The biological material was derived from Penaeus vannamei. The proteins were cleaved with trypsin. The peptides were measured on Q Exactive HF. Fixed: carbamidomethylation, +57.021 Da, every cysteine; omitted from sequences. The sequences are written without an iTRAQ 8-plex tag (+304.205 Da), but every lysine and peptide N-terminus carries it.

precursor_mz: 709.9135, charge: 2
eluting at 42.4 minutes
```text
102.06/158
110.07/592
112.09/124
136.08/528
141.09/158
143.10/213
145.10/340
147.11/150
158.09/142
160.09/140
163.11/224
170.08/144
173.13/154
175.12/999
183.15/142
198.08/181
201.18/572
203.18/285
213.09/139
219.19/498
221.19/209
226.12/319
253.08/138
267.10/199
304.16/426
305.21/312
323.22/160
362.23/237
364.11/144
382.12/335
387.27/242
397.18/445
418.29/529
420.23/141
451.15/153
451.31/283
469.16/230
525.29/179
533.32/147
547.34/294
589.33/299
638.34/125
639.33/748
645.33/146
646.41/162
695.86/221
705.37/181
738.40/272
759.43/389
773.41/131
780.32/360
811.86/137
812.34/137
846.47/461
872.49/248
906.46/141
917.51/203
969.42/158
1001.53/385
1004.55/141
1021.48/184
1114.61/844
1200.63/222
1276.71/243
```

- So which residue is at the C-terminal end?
  R (arginine).

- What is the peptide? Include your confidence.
  LEVIQVEER
Match confidence: very strong

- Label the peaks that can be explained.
  102.06 [immonium E] | 112.09 [immonium R-NH3] | 158.09 [y1-NH3] | 175.12 [y1] | 304.16 [y2] | 418.29 [b1] | 547.34 [b2] | 646.41 [b3] | 773.41 [y6] | 872.49 [y7] | 1001.53 [y8]

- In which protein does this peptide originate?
  Mitochondrial proton/calcium exchanger protein (C7M84_021483, A0A423S9H9), residues 458 to 466.

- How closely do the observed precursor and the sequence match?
  The calculated m/z is 709.9115, so the error is +2.9 ppm.

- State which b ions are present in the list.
  b1, b2 and b3.